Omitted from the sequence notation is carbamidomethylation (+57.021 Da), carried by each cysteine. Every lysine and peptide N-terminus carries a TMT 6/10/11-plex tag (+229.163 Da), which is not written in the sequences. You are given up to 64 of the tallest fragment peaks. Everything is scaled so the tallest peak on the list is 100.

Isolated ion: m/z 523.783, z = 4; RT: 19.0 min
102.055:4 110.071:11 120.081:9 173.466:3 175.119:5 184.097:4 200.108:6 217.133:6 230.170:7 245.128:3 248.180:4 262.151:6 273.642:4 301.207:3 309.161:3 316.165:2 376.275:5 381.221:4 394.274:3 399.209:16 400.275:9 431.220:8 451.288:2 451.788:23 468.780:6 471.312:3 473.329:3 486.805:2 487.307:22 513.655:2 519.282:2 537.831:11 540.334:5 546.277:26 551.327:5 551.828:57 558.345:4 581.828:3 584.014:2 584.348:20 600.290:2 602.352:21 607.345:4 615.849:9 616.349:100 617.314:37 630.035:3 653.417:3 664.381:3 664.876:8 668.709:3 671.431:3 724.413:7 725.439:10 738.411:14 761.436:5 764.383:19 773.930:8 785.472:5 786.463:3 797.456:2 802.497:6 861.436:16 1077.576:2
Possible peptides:
  LSKDAEEPFAFHSR, 99%
Modifications: only the fixed ones; Calculated monoisotopic mass: 2091.1155 Da; Share of listed intensity explained: 70%; Bond coverage: 11 of 13; Protein: Probable endonuclease LCL3 (CTHT_0013430, G0S1F7); Neutral mass: 2091.103 Da; Stretches of unproven order: L1-K3
Fragment assignments:
102.055 imm E
110.071 imm H
120.081 imm F
175.119 y1
200.108 y3 2+
217.133 internal-PF-CO
230.170 whole tag
245.128 internal-PF
262.151 y2
273.642 y4 2+
309.161 y5 2+
316.165 internal-PFA
394.274 b3 2+
399.209 y3
431.220 y7 2+
451.788 b4 2+
487.307 b5 2+
519.282 parent-H2O 4+
546.277 y4
551.828 b6 2+
600.290 y5-NH3
607.345 b7-H2O 2+
616.349 b7 2+
617.314 y5
664.876 b8 2+
738.411 b9 2+
764.383 y6
773.930 b10 2+
861.436 y7

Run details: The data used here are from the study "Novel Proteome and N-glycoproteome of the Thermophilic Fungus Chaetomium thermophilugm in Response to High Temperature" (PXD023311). The sample was sourced from Thermochaetoides thermophila. Sample conditions: strain: CGMCC 3.17990; material: mycelium; medium: CCM medium; time: 3 days growth; temperature: 30, 50 and 55 °C mixed in one TMT set; fraction: 4. Protease for the digest: trypsin. Measured on Q Exactive Plus (HCD).